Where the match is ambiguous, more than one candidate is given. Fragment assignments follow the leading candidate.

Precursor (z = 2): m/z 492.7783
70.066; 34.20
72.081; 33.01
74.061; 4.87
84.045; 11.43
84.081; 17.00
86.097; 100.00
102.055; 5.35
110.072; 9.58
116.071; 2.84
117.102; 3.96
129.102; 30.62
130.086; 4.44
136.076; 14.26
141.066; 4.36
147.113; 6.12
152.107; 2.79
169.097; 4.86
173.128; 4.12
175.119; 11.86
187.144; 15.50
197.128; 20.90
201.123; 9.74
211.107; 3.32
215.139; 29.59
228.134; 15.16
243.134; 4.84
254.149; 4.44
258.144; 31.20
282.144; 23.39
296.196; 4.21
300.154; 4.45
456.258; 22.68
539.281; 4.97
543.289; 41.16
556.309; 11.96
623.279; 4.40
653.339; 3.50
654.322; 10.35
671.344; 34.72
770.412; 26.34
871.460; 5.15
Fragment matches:
  70.07 immonium P
  72.08 immonium V
  74.06 immonium T
  84.05 immonium Q-NH3
  86.10 immonium L/I
  173.13 TV-CO internal
  175.12 y1
  187.14 a2
  197.13 b2-H2O
  201.12 TV internal
  215.14 b2
  228.13 VQ internal
  282.14 SPP internal
  296.20 b3-H2O
  456.26 y4
  543.29 y5
  653.34 y6-H2O
  654.32 y6-NH3
  671.34 y6
  770.41 y7
  871.46 y8
Call: LTVQSPPSR 99%
Mods: none | Molecular formula: C42H73N13O14 | Mass error: +2.1 ppm | Intensity explained: 72% | Backbone bonds with an ion: 6 of 8 | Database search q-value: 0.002 | Observed mass: 983.542 Da

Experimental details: The enzyme used for digestion was trypsin. These spectra were measured on Q Exactive Plus.